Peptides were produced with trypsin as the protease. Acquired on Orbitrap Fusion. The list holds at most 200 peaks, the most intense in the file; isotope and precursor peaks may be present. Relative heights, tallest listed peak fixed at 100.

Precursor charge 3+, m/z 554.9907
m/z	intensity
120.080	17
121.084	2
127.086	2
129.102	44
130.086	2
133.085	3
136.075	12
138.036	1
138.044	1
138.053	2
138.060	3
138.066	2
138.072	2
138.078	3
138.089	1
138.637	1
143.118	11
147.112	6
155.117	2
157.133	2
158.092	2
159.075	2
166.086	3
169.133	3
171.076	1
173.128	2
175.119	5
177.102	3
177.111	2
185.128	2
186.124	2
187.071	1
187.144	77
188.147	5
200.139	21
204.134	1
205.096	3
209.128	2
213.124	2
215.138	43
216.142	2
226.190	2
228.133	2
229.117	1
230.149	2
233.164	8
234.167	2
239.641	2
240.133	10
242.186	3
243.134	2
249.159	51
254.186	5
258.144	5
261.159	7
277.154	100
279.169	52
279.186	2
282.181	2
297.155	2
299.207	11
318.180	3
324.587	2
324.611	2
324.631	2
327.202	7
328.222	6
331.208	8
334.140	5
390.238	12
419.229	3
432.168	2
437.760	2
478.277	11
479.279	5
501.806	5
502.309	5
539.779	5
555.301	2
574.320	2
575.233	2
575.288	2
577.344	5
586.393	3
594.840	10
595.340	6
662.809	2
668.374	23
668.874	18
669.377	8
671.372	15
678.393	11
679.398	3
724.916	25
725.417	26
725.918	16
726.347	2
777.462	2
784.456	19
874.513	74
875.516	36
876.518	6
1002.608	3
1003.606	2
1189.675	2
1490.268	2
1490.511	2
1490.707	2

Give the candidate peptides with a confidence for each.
{"TLLFGEKPVTVFGVR": "99%"}

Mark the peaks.
- Imm-F, 120.080
- Imm-F 13C, 121.084
- y1-NH3, 158.092
- y1, 175.119
- a2, 187.144
- a2 13C, 188.147
- b2, 215.138
- b2 13C, 216.142
- y4++, 239.641
- int. LFG, 318.180
- b3, 328.222
- y3, 331.208
- int. FGE, 334.140
- y8++, 437.760
- y4, 478.277
- y4 13C, 479.279
- y9++, 501.806
- y9++ 13C, 502.309
- y5, 577.344
- y11++, 594.840
- y11++ 13C, 595.340
- y12++, 668.374
- y12++ 13C, 668.874
- y12++ 13C2, 669.377
- y6, 678.393
- y6 13C, 679.398
- y13++, 724.916
- y13++ 13C, 725.417
- y13++ 13C2, 725.918
- y7, 777.462
- y8, 874.513
- y8 13C, 875.516
- y8 13C2, 876.518
- y9, 1002.608
- y9 13C, 1003.606

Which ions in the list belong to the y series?
y1, y3, y4, y5, y6, y7, y8, y9, y11, y12 and y13.

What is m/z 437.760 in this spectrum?
m/z 437.760 corresponds to y8++, i.e. the last 8 residues (PVTVFGVR), charge 2+.

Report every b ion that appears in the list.
b2 and b3.